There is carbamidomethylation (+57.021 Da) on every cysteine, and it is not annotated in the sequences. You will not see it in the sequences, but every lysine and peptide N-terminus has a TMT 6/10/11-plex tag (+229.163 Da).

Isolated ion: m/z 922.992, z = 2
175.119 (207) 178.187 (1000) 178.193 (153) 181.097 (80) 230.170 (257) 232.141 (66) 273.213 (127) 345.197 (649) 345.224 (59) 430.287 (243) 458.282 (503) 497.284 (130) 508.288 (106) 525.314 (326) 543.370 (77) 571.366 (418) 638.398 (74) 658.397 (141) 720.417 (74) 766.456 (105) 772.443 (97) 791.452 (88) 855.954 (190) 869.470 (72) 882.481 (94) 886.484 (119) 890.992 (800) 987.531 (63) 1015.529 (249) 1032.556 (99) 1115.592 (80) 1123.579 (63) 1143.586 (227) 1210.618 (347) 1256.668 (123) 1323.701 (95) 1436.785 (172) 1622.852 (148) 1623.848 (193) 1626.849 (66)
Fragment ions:
ion	m/z
y1	175.119
y2	232.141
y3	345.224
b1	345.197
b2	458.282
b3	571.366
b4	658.397
b5	772.443
b6	886.484
b7	1015.529
b8	1143.586
b9	1256.668
y5-CH4SO	525.314
y6-CH4SO	638.398
y7-CH4SO	766.456
y10-CH4SO	1123.579
y11-CH4SO	1210.618
y12-CH4SO	1323.701
y13-CH4SO	1436.785
a2	430.287
a3	543.370
a7	987.531
a8	1115.592
parent-CH4SO²⁺	890.992
tag ion	230.170
Likeliest peptide: DLISNNEQLPM[Oxidation]LGR [confident]
Intensity explained: 68%
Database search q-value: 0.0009

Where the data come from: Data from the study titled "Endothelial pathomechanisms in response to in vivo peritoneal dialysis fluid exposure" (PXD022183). Taxonomy: Homo sapiens. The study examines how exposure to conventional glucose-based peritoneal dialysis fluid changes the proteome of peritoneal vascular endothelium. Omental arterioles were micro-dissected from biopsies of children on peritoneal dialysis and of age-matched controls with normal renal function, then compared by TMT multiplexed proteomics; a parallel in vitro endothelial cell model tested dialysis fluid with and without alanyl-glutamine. The protein sample was treated with trypsin for digestion. The measurements used Q Exactive as the mass spectrometer and HCD for fragmentation.